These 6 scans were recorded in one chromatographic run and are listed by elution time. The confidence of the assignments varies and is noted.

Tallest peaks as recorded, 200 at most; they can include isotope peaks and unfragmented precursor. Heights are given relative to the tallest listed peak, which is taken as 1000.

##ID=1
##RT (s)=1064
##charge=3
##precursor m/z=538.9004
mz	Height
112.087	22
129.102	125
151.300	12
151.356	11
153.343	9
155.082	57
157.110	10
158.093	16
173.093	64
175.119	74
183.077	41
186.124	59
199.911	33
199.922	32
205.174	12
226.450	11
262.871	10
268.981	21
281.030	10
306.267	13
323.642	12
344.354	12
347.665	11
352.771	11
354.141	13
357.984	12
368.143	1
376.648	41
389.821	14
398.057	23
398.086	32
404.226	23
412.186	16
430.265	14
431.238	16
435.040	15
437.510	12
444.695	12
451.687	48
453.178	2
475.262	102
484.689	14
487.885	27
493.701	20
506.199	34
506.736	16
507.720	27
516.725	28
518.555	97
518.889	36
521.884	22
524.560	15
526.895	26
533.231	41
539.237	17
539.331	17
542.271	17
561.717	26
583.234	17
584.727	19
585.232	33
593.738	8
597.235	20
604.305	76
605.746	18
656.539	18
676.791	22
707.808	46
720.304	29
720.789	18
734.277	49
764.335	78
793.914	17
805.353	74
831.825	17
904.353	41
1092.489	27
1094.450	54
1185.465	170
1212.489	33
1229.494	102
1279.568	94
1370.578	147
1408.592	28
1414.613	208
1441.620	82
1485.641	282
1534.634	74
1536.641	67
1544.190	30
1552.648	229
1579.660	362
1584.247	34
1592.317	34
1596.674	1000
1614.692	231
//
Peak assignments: y1 +R 175.119, y3 +QT 404.226, y4 +A 475.262, y5 +E 604.305, y6 +C[Carbamidomethyl] 764.335, y10 1229.494, y12 +GK 1414.613, y12(2+) 707.808, y13 +A 1485.641, b7(2+) 376.648, b9(2+) +VC[Carbamidomethyl] 506.199, b13(2+) 720.789, y1-18 157.110, y1-17 158.093, b2-18 183.077, b7-18 734.277, b10-18(2+) 561.717, b11-18(2+) 597.235, a2 173.093, parent 1614.692, immonium R-17 112.087
Proposed peptide: EAGKAEQVC[Carbamidomethyl]EAQTR plus a calcium ion in place of two protons (+37.947 Da), site not determined
Estimated confidence: 0.90

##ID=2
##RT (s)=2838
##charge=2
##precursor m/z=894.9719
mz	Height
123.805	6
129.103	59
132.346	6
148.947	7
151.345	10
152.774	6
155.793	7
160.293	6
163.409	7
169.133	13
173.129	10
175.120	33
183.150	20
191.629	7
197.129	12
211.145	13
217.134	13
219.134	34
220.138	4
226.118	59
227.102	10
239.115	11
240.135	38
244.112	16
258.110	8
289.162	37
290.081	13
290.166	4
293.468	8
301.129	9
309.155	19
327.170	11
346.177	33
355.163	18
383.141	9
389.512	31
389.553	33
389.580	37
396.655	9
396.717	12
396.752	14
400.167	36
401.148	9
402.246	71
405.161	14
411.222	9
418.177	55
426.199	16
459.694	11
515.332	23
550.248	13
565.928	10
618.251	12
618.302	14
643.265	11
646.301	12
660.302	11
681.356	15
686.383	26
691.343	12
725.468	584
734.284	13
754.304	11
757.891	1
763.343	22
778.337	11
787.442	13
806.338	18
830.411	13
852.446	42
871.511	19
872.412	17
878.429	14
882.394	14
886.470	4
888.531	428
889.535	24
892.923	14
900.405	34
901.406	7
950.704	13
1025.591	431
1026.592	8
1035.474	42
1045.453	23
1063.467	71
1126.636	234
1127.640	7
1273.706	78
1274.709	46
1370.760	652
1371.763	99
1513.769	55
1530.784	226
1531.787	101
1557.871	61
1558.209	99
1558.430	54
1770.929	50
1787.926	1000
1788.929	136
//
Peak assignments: y1 +R 175.120, y3 +GG 289.162, y4 +L 402.246, y5 +I 515.332, y7 +PL 725.468, y8 +Y 888.531, y9 +H 1025.591, y10 +T 1126.636, y11 +F 1273.706, y12 +P 1370.760, y13 +C[Carbamidomethyl] 1530.784, b3 +KEC[Carbamidomethyl] 418.177, b6 +PFT 763.343, b7 +H 900.405, b8 +Y 1063.467, y8-17 871.511, y13-17 1513.769, b2-18 240.135, b3-18 400.167, b3-17 401.148, b7-18 882.394, b8-18 1045.453, a7 872.412, a8 1035.474, parent 1787.926, int. PL-28 183.150, int. PL 211.145, int. TH 239.115, int. EC[Carbamidomethyl] 290.081, int. HY 301.129, int. PFT 346.177, int. C[Carbamidomethyl]PF 405.161, int. PFTHY 646.301, y3 M+1 290.166, y8 M+1 889.535, b7 M+1 901.406, y9 M+1 1026.592, y10 M+1 1127.640, y11 M+1 1274.709, y12 M+1 1371.763, y13 M+1 1531.787, parent M+1 1788.929
Proposed peptide: KEC[Carbamidomethyl]PFTHYPLILGGR with an M+1 precursor
Estimated confidence: 0.99

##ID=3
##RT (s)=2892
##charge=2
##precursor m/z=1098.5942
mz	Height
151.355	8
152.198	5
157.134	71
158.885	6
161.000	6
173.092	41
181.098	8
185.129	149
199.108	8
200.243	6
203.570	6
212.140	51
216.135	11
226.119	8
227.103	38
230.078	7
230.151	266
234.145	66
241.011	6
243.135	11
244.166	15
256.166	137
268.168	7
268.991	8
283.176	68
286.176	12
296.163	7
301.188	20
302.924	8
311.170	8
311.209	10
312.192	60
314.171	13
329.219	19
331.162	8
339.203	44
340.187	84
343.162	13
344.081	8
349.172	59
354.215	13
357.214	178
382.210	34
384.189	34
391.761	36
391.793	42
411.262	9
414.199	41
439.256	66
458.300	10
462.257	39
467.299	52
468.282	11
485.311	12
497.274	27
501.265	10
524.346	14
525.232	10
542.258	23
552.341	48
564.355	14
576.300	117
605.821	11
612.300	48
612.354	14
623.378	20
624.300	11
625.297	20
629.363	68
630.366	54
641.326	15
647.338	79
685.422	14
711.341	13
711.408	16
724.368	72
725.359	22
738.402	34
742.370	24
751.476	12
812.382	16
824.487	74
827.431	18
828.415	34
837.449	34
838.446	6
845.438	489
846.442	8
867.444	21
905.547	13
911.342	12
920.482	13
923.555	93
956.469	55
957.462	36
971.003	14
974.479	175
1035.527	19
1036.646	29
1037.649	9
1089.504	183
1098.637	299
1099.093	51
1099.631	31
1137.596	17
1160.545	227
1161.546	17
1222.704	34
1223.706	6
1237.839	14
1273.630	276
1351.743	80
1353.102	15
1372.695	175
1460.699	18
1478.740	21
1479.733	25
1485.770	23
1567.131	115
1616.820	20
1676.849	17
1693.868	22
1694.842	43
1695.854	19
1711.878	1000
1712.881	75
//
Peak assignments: y2 +SK 234.145, y3 +D 349.172, y4 +L 462.257, y5 +N 576.300, y6 +A 647.338, y8 +PT 845.438, y9 +E 974.479, y10 +D 1089.504, y11 +A 1160.545, y12 +L 1273.630, y13 +V 1372.695, y14 +L 1485.770, y16(2+) +PA 827.431, b2 +AL 185.129, b3 +E 314.171, b7 711.408, b8 +L 824.487, b9 +V 923.555, b10 +L 1036.646, b12 +AD 1222.704, b13 +E 1351.743, y2-18 216.135, y3-18 331.162, y8-17 828.415, y9-18 956.469, b3-18 296.163, b9-18 905.547, a2 157.134, a3 286.176, int. TA 173.092, int. PT-18 181.098, int. PT 199.108, int. TK-18 212.140, int. EP 227.103, int. TK 230.151, int. LE 243.135, int. NLD 343.162, int. PTAN 384.189, int. ANLD 414.199, int. PTANL 497.274, int. PTANLD 612.300, y8 M+1 846.442, b10 M+1 1037.649, y11 M+1 1161.546, b12 M+1 1223.706
Proposed peptide: ALETKPALVLADEPTANLDSK
Estimated confidence: 0.75

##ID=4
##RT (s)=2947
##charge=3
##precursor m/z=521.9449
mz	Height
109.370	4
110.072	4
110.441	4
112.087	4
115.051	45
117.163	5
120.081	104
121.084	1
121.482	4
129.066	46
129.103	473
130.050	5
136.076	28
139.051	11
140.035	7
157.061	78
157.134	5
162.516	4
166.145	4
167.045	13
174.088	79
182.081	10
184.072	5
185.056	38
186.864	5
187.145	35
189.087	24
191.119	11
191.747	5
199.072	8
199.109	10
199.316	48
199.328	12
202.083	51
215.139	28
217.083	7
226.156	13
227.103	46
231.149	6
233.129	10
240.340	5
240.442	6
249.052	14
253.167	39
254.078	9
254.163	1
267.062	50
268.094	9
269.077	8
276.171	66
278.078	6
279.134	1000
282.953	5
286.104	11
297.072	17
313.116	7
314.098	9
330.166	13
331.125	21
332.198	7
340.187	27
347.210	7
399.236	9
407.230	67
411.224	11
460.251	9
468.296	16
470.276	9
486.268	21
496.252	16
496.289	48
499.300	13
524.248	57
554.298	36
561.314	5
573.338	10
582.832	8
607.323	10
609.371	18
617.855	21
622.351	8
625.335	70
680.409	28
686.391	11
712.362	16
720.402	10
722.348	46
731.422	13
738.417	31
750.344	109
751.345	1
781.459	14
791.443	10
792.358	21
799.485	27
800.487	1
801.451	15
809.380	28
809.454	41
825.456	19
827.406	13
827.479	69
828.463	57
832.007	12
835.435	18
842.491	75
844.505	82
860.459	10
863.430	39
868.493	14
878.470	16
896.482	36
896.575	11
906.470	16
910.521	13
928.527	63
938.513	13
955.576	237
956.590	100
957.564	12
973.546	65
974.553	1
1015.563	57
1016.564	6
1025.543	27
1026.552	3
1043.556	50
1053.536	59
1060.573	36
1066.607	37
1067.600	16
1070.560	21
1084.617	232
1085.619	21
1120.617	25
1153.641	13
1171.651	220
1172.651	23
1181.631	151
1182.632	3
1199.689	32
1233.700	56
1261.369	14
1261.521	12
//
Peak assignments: y1 +Y 182.081, y2 +P 279.134, y3 +K 407.230, y4 +F 554.298, y5 +A 625.335, y6 +L 738.417, y9 +RPE 1120.617, y10 +L 1233.700, b2 +NS 202.083, b3 +E 331.125, b2-18 184.072, b2-17 185.056, b3-18 313.116, b3-17 314.098, b7-17 809.380, a2 174.088, int. SEL 330.166, int. LAF 332.198, int. PEL 340.187, int. AFK 347.210, int. ELR 399.236, int. PELA 411.224, int. SELR 486.268, int. ELRP 496.289, int. PELAFK 686.391, immonium R-17 112.087, immonium F 120.081, immonium Y 136.076, immonium F M+1 121.084
Proposed peptide: NSELRPELAFKPY
Estimated confidence: 0.99

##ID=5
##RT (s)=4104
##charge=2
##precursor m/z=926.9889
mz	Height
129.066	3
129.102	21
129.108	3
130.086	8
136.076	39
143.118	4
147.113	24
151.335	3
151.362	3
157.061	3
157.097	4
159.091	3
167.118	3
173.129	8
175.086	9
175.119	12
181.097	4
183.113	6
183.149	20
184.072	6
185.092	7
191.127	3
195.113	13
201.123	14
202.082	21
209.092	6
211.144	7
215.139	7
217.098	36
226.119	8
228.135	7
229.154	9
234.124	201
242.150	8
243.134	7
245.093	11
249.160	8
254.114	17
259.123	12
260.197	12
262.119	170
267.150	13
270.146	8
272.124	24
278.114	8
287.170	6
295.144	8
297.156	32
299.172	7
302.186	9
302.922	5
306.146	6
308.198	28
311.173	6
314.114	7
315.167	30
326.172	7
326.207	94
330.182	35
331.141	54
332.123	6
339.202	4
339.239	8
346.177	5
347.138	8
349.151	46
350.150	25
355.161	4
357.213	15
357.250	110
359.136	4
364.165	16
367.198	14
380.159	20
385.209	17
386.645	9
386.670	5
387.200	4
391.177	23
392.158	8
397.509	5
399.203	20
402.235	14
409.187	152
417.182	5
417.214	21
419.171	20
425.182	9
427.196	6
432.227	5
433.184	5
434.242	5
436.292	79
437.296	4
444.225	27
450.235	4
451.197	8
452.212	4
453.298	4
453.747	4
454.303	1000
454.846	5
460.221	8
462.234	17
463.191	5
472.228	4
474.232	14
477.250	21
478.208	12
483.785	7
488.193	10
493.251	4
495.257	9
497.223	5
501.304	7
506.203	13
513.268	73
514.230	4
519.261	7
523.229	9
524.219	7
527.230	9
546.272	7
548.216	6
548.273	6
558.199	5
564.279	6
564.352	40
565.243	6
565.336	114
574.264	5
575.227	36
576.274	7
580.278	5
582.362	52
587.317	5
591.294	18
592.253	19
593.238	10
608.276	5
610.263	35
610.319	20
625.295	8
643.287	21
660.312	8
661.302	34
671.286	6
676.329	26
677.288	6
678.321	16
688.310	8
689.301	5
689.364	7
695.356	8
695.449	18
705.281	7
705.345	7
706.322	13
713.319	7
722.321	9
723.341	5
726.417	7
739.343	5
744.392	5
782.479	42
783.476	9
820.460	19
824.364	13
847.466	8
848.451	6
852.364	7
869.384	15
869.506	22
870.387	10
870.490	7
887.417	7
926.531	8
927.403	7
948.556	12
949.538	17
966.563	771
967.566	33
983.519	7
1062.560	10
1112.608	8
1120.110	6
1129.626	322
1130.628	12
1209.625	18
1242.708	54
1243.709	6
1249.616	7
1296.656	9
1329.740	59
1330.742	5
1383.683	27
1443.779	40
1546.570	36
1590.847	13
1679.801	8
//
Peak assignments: y1 +K 147.113, y2 +L 260.197, y3 +P 357.250, y4 +P 454.303, y5 +Q 582.362, y6 +I 695.449, y7 +S 782.479, y8 +S 869.506, y9 +P 966.563, y9(2+) 483.785, y10 +Y 1129.626, y11 +L 1242.708, y12 +S 1329.740, y13 +N 1443.779, y14 +F 1590.847, b2 +NF 262.119, b3 +F 409.187, b4 +N 523.229, b5 +S 610.263, b6 +L 723.341, y1-18 129.102, y1-17 130.086, y3-18 339.239, y4-18 436.292, y5-17 565.336, y9-18 948.556, y9-17 949.538, y10-17 1112.608, b2-17 245.093, b3-18 391.177, b3-17 392.158, b4-17 506.203, b5-18 592.253, b5-17 593.238, b6-17 706.322, b7-17 869.384, a2 234.124, a6 695.356, int. PS-28 157.097, int. PP-28 167.118, int. SL-28 173.129, int. SL-18 183.113, int. PL-28 183.149, int. NS-18 184.072, int. PS 185.092, int. PP 195.113, int. SL 201.123, int. NS 202.082, int. PL 211.144, int. QP 226.119, int. IQ 242.150, int. PSS-18 254.114, int. FF-28 267.150, int. PSS 272.124, int. FF 295.144, int. NSL-18 297.156, int. PPL 308.198, int. NSL 315.167, int. FNS-18 331.141, int. IQP 339.202, int. FNS 349.151, int. PSSI 385.209, int. FNSL 462.234, int. PSSIQ 513.268, int. PSSIQP 610.319, immonium Y 136.076, y4-18 M+1 437.296, y7 M+1 783.476, b7-17 M+1 870.387, y9 M+1 967.566, y10 M+1 1130.628, y11 M+1 1243.709, y12 M+1 1330.742
Proposed peptide: NFFNSLYPSSIQPPLK with an M+1 precursor
Estimated confidence: 0.99

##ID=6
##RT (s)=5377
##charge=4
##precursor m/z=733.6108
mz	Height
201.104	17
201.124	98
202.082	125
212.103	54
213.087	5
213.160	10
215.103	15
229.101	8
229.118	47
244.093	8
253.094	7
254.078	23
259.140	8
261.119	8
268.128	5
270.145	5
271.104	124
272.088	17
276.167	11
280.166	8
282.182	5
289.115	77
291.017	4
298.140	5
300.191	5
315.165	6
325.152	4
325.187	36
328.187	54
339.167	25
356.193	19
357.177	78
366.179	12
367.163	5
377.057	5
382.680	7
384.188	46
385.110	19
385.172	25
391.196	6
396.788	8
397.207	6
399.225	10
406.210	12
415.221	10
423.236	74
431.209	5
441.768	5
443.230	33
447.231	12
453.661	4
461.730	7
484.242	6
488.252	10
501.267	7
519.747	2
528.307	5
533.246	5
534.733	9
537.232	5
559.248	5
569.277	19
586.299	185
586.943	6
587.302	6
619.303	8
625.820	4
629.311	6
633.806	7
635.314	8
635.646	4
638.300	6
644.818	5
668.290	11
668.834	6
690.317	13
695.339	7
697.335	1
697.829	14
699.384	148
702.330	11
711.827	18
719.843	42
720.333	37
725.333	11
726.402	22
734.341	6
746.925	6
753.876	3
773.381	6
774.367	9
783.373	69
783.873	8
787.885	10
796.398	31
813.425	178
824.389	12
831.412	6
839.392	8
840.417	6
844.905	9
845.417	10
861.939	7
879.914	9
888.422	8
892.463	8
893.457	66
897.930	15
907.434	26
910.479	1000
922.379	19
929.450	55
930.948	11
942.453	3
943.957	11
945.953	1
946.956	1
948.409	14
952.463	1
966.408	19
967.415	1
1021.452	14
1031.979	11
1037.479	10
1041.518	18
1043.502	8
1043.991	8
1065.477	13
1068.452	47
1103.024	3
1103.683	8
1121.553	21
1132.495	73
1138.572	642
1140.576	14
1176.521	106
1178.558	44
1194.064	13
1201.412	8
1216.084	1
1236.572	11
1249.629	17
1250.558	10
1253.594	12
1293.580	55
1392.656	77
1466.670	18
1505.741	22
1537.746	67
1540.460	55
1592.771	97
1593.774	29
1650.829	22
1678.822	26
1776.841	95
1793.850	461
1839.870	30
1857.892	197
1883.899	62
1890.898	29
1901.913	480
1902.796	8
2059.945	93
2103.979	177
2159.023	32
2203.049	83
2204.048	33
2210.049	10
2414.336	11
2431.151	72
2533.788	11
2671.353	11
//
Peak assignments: y2 +TR 276.167, y3 +F 423.236, y4 +Y 586.299, y5 +L 699.384, y6 +N 813.425, y7 +P 910.479, y8 +M 1041.518, y9 +P 1138.572, y10 +D 1253.594, b2 +SN 202.082, b3 +S 289.115, b10 1068.452, b14 1466.670, b16 +VL 1678.822, b17 +D 1793.850, b18 +P 1890.898, y2-17 259.140, y3-17 406.210, y4-17 569.277, y6-17 796.398, y7-18 892.463, y7-17 893.457, y7-17(2+) 447.231, y9-17 1121.553, y10-17 1236.572, b3-18 271.104, b3-17 272.088, b4-18 384.188, b4-17 385.172, a3 261.119, a16 1650.829, int. PM-28 201.104, int. SL 201.124, int. PN 212.103, int. DP 213.087, int. LV 213.160, int. PM 229.101, int. DL 229.118, int. LVS-18 282.182, int. LVS 300.191, int. NSL 315.165, int. PNL 325.187, int. DLV 328.187, int. NLY 391.196, int. PSTL 399.225, int. DLVS 415.221, int. PNLY 488.252, y4 M+1 587.302
Proposed peptide: SNSLDDLVSDPSTLVLDPMPNLYFTR with a sodium ion in place of a proton (+21.982 Da); the site is not settled
Estimated confidence: 0.90

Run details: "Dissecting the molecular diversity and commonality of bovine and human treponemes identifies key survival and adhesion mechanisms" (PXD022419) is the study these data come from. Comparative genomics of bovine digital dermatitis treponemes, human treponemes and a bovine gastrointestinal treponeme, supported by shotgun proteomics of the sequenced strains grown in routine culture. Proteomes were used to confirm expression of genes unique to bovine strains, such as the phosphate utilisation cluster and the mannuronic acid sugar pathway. Sample details: organism: Treponema phagedenis; material: cell pellet. enzyme=trypsin. What were the spectra measured on? Q Exactive.